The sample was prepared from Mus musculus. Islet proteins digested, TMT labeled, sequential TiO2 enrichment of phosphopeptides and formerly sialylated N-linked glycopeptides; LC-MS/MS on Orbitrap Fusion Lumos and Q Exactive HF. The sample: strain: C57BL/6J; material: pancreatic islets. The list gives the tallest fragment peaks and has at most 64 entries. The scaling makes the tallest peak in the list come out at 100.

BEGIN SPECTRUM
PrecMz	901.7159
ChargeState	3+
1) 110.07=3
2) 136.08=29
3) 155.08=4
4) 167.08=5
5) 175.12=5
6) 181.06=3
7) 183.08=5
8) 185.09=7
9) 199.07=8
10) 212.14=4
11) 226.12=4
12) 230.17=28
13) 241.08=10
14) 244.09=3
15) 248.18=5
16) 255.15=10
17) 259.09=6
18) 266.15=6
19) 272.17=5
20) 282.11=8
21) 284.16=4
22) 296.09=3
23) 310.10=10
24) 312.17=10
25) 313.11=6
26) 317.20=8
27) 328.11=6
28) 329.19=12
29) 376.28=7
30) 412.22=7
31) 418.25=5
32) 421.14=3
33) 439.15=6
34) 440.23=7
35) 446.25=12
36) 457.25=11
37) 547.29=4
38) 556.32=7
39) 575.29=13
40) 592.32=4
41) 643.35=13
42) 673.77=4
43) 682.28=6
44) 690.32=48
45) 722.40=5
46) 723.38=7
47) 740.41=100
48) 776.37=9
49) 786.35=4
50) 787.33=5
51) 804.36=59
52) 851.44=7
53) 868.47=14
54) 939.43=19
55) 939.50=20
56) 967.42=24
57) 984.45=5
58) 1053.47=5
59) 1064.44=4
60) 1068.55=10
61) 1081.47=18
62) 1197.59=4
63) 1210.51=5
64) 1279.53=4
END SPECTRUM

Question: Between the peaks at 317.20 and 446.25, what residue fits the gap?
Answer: Gap: 129.05 | Match: glutamate (E) | Residue mass: 129.04

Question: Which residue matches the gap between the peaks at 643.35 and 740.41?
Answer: The interval measures 97.06 and matches proline (P), residue mass 97.05.

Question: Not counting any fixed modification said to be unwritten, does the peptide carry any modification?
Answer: Yes: a TMT 6/10/11-plex tag on the N-terminus and phosphorylation on S9.

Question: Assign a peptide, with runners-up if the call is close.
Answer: [+229.1629]-SEEDNYNES[+79.9663]EEEAQPSVQGPR
Confidence: confident
Could also be: none close

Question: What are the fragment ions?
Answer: Imm-Y 136.08; int(GP) 155.08; int(PS-H2O) 167.08; y1 175.12; int(PS) 185.09; int(QP) 226.12; cleaved tag 230.17; int(EE-H2O) 241.08; int(NE) 244.09; y2-NH3 255.15; int(EE) 259.09; int(PSV-H2O) 266.15; y2 272.17; int(PSV) 284.16; y3-NH3 312.17; b1 317.20; y3 329.19; int(QPSV) 412.22; a2 418.25; y4-NH3 440.23; b2 446.25; y4 457.25; a3 547.29; y5 556.32; b3 575.29; y6 643.35; b4 690.32; y7-H2O 722.40; y7-NH3 723.38; y7 740.41; a5 776.37; b5-H2O 786.35; b5-NH3 787.33; b5 804.36; y8-NH3 851.44; y8 868.47; a6 939.43; y9 939.50; b6 967.42; a7 1053.47; b7-NH3 1064.44; y10 1068.55; b7 1081.47; y11 1197.59; b8 1210.51; b9-H3PO4 1279.53

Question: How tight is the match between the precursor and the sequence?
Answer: The calculated m/z is 901.7134, so the error is +2.8 ppm.

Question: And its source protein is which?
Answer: DNA mismatch repair protein Msh6 (Msh6, P54276), residues 219 to 239.

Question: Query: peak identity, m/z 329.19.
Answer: That peak, m/z 329.19, is y3: the last 3 residues (GPR), charge 1+.